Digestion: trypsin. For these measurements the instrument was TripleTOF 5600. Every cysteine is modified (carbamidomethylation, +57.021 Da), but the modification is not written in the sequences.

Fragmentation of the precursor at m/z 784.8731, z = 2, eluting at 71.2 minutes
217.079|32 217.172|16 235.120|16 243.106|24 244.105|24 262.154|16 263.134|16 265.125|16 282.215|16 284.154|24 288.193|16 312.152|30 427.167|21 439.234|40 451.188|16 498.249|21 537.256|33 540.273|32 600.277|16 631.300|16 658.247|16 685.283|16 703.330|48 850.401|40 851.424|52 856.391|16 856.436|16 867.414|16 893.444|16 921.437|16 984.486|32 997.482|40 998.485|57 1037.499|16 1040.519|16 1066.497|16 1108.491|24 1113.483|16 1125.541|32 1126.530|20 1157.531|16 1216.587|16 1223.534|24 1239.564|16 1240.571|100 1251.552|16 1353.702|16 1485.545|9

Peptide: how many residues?
The peptide is 12 residues long.

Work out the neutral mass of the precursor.
Using (m/z − 1.00728) × 2, the mass is 1567.732 Da.

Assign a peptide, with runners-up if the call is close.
{"DTINQFFYTYTR": "very strong, 99%"}

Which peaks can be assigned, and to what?
217.079 (b2), 312.152 (b3-H2O), 439.234 (y3), 540.273 (y4), 703.330 (y5), 850.401 (y6), 997.482 (y7), 1108.491 (y8-NH3), 1113.483 (b9-NH3), 1125.541 (y8), 1239.564 (y9)

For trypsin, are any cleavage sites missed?
Missed sites: 0.